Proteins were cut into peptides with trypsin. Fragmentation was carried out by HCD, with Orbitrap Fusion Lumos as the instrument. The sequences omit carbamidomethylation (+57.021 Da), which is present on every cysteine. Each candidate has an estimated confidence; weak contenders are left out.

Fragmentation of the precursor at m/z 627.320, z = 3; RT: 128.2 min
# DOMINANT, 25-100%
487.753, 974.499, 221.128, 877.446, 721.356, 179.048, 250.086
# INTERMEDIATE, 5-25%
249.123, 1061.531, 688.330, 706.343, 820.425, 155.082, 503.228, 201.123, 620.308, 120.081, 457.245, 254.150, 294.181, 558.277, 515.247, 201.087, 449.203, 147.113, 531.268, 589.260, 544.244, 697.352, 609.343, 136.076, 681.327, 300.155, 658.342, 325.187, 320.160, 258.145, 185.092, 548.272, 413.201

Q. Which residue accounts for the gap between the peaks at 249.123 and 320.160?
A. It works out to 71.037, which fits alanine (A) (residue mass 71.037).

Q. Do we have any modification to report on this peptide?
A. No, none to report.

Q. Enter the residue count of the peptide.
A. It has 17 residues.

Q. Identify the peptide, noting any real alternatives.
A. TFAEVTGLSPGVTYYFK (prob. 0.99)

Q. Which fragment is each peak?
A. 120.081 -> immonium F | 136.076 -> immonium Y | 147.113 -> y1 | 155.082 -> internal-PG | 185.092 -> internal-SP | 201.087 -> internal-AE | 201.123 -> internal-VT | 221.128 -> a2 | 249.123 -> b2 | 254.150 -> internal-PGV | 258.145 -> internal-VTG | 294.181 -> y2 | 300.155 -> internal-AEV | 320.160 -> b3 | 449.203 -> b4 | 457.245 -> y3 | 487.753 -> y8^2+ | 531.268 -> y9^2+ | 548.272 -> b5 | 620.308 -> y4 | 681.327 -> internal-PGVTYY | 688.330 -> b7-H2O | 706.343 -> b7 | 721.356 -> y5 | 820.425 -> y6 | 877.446 -> y7 | 974.499 -> y8 | 1061.531 -> y9

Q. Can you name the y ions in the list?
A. y1, y2, y3, y4, y5, y6, y7, y8 and y9.